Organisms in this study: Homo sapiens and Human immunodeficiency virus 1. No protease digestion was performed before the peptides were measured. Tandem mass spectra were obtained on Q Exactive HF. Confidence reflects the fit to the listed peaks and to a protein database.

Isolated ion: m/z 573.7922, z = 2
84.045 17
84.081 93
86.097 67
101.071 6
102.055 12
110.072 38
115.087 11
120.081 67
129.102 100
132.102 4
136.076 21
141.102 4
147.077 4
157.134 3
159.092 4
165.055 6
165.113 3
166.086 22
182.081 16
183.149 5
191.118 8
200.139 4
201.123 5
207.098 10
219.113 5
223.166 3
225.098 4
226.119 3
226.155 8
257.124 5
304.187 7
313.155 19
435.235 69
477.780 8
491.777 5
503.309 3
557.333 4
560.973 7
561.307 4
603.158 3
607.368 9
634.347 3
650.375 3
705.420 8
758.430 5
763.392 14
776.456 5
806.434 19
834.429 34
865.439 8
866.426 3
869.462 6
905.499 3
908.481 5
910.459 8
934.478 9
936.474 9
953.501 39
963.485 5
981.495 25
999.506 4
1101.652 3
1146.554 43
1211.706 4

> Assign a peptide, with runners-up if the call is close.
  RAKFMEAFF (0.99)

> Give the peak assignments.
166.09 [y1]; 313.16 [y2]; 503.31 [b4]; 634.35 [b5]; 763.39 [b6]; 834.43 [b7]; 981.50 [b8]; 963.49 [b8-H2O]; 806.43 [a7]; 953.50 [a8]; 84.05 [E-H2O immonium]; 84.08 [K-NH3 immonium]; 102.06 [E immonium]; 120.08 [F immonium]

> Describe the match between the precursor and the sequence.
The calculated value is m/z 573.7919, and the resulting error is +0.6 ppm.

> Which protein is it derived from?
Leucine-rich repeat-containing protein 41 (LRRC41, Q15345, Homo sapiens), residues 125 to 133.

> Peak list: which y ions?
y1 and y2.

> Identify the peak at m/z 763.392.
The peak at m/z 763.392 is b6: the first 6 residues (RAKFME), charge 1+.